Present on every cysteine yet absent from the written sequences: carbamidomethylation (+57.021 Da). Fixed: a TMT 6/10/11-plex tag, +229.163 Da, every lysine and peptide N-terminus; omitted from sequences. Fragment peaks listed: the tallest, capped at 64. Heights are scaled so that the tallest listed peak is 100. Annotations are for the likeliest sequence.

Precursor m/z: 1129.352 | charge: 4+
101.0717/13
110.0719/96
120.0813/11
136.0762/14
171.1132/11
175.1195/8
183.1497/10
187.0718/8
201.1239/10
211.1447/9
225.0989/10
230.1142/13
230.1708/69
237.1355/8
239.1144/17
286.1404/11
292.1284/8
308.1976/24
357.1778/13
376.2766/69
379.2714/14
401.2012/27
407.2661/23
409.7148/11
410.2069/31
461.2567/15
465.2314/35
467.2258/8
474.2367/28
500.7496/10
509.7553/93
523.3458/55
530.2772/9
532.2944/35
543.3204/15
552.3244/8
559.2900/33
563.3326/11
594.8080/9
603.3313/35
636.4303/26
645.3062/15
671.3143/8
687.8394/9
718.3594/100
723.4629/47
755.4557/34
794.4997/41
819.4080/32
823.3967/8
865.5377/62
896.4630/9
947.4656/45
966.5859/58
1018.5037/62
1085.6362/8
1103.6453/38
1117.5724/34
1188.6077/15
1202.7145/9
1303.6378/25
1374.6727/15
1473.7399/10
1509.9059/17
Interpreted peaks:
718.3594,b6
110.0719,immonium H
376.2766,y1
230.1708,cleaved tag
865.5377,y6
1018.5037,b9
966.5859,y7
523.3458,y2
723.4629,y4
947.4656,b8
794.4997,y5
1103.6453,y8
603.3313,b5
532.2944,b4
1117.5724,b10
755.4557,y12(2+)
819.4080,b7
636.4303,y3
1303.6378,b12
308.1976,int PPL
407.2661,int PPLV
239.1144,int HT
1509.9059,y12
461.2567,b3
1374.6727,b13
1188.6077,b11
543.3204,y8-H2O(2+)
136.0762,immonium Y
230.1142,int TQ
357.1778,int ELN
101.0717,immonium Q
286.1404,int VAD
120.0813,immonium F
171.1132,int AV
183.1497,int PL-CO
1473.7399,b14
225.0989,int HS
201.1239,int VT
1202.7145,y9
211.1447,int PL
552.3244,y8(2+)
467.2258,int HSIE
237.1355,int VH
292.1284,int YQ
187.0718,int AD
1085.6362,y8-H2O
Hits:
#1 SGSAADTQAVADAVTYQLGFHSIELNEPPLVHTAASLFK	99%
Modifications: only the fixed ones
Formula: C197[13C]8H319N49[15N]2O63
Share of listed intensity explained: 78%
Bonds covered: 22 of 38
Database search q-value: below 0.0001
Precursor neutral mass: 4513.379 Da
Stretches of unproven order: S1-S3, T15-E27, P28-L30

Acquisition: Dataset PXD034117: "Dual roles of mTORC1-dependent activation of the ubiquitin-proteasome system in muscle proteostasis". Taxonomy: Mus musculus. Cleaved with trypsin. The instrument used was Q Exactive HF.